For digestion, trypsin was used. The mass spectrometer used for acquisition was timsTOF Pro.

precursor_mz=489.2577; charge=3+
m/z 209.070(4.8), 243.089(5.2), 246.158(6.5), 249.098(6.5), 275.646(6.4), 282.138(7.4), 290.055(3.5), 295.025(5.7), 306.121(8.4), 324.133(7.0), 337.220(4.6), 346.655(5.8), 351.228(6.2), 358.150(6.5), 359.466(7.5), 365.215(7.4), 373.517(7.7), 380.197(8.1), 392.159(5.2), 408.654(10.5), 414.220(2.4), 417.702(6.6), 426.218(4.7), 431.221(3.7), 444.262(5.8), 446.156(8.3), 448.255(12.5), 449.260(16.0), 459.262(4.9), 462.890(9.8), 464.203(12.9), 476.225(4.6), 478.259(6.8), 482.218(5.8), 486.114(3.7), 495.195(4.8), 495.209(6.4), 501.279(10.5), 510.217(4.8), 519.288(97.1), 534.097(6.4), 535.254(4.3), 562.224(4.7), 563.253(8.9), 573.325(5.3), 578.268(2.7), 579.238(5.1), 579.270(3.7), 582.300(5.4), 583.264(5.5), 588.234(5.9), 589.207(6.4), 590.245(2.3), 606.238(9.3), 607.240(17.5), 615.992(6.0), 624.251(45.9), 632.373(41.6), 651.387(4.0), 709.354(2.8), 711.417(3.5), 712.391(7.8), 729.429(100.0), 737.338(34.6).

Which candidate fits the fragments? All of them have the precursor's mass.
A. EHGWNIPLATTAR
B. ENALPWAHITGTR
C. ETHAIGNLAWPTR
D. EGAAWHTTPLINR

(A)

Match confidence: almost certain, 99%
What each peak is: 246.158 y2, 249.098 b2-18, 306.121 b3-18, 324.133 b3, 358.150 int(GWN), 365.215 y7^2+, 417.702 b7^2+, 431.221 y4-17, 448.255 y4, 482.218 a4, 495.209 int(HGWN), 501.279 y5-18, 510.217 b4, 519.288 y5, 606.238 b5-18, 624.251 b5, 632.373 y6, 711.417 y7-18, 712.391 y7-17, 729.429 y7, 737.338 b6